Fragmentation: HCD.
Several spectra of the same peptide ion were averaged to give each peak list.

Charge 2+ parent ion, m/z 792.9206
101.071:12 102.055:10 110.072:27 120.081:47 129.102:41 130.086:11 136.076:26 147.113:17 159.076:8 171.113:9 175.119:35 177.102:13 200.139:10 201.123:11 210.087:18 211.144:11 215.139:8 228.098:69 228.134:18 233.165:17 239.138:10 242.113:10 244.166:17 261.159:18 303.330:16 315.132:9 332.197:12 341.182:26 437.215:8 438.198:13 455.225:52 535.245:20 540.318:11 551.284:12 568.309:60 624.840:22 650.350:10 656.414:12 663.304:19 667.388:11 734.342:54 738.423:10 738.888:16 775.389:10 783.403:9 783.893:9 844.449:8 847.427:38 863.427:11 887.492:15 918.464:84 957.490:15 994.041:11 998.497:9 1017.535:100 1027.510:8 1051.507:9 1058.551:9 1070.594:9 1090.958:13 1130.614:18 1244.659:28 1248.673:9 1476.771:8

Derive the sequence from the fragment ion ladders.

A neutral mass of 1583.827 Da follows from the precursor at m/z 792.9206 with charge 2+.

The y ions, taken from the C-terminus, build up from water plus a proton (19.018):
y1 175.119: +156.101 = R
y? 535.245: +360.126 = residues not identified by this step
y? 663.304: +128.059 = Q
y? 734.342: +71.038 = A
y? 847.427: +113.085 = L/I
y? 918.464: +71.037 = A
y? 1017.535: +99.071 = V
y? 1130.614: +113.079 = L/I
y? 1244.659: +114.045 = N
Final y -> MH+: 340.17 = residues not identified by this step

b series from the N-terminal end, starting value H+ (1.007):
b? 228.098: +227.091 = residues not identified by this step
b? 341.182: +113.084 = L/I
b? 455.225: +114.043 = N
b? 568.309: +113.084 = L/I

The steps fix [227.091 Da]LNLVALAQ[360.126 Da]R, where a mass stands for residues that they leave open. Leu and Ile weigh the same, so both are written L.

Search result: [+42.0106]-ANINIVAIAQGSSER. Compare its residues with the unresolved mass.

- [+42.0106]-AN: calculated 227.091, observed 227.091
- GSSE: calculated 360.128, observed 360.126
Calculated mass 1583.827 Da; observed 1583.827 Da.

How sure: 99%
Peak annotations:
101.071,imm(Q)
102.055,imm(E)
171.113,internal VA
175.119,y1
200.139,internal NI-CO
210.087,b2-H2O
228.098,b2
228.134,internal NI
341.182,b3
437.215,b4-H2O
438.198,b4-NH3
455.225,b4
535.245,y5
540.318,a5
551.284,b5-NH3
568.309,b5
650.350,b6-NH3
663.304,y6
734.342,y7
847.427,y8
918.464,y9
1017.535,y10
1130.614,y11
1244.659,y12